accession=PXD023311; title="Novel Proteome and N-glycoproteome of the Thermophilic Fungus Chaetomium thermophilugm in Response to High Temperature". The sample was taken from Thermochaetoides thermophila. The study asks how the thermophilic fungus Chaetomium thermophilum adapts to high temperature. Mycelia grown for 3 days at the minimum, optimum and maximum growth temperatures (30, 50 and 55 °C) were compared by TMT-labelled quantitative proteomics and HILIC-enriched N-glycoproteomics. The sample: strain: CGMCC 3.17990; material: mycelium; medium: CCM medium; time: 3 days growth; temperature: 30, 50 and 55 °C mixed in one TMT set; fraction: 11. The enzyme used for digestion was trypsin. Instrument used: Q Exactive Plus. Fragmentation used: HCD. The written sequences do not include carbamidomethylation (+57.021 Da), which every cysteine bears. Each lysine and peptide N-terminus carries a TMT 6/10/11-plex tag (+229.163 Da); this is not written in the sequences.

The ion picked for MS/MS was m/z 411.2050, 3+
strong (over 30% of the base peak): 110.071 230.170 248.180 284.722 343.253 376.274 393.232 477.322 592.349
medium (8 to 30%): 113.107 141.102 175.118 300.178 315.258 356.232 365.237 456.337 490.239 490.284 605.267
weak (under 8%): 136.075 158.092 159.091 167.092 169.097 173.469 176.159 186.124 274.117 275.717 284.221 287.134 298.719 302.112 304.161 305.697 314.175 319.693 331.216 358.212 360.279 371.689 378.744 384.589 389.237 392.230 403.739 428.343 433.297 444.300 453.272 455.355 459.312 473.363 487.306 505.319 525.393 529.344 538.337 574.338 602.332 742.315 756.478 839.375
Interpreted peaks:
| m/z | ion |
|---|---|
| 175.118 | y1 |
| 304.161 | y2 |
| 490.239 | y3 |
| 605.267 | y4 |
| 839.375 | y6 |
| 393.232 | b1 |
| 490.284 | b2 |
| 314.175 | b3^2 |
| 371.689 | b4^2 |
| 158.092 | y1-17 |
| 287.134 | y2-17 |
| 365.237 | a1 |
| 110.071 | Imm-H |
| 136.075 | Imm-Y |
| 159.091 | Imm-W |
| 230.170 | intact tag |
Sequences that fit:
1. YPHDWER [99%]
Chemical formula: C54[13C]4H79N14[15N]O15
Mass error: -4.3 ppm
Backbone bonds with an ion: 6 of 6
Source protein: Glycogen debranching enzyme (CTHT_0056040, G0SC60)
Taxon: Chaetomium thermophilum
Residues the ladder does not order: none